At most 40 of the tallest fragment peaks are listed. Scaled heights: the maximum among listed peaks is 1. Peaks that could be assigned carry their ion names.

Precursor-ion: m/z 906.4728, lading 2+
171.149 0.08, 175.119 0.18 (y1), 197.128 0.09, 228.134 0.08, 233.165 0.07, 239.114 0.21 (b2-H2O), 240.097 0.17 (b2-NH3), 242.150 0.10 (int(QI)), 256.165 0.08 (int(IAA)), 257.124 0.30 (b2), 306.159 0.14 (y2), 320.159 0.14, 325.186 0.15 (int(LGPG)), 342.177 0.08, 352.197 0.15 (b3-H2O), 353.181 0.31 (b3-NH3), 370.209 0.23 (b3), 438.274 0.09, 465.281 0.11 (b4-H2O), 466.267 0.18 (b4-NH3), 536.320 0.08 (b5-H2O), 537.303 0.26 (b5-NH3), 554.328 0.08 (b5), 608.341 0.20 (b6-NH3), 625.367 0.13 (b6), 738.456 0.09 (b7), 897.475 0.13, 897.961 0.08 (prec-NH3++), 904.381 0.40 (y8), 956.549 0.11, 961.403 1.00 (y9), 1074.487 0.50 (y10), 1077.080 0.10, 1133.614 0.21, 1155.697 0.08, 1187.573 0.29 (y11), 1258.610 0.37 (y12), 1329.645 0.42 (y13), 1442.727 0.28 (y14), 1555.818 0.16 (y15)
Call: QQIIAALLGPGGEEEMR [more likely than not]; or QQIIAALIGPGGEEEMR [less likely]

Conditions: The study covers Alteromonas macleodii and Ruegeria pomeroyi DSS-3. Sample conditions: strain: DSS-3; material: cells; medium: glucose + acetate. Protease: trypsin. Which instrument? Orbitrap Fusion.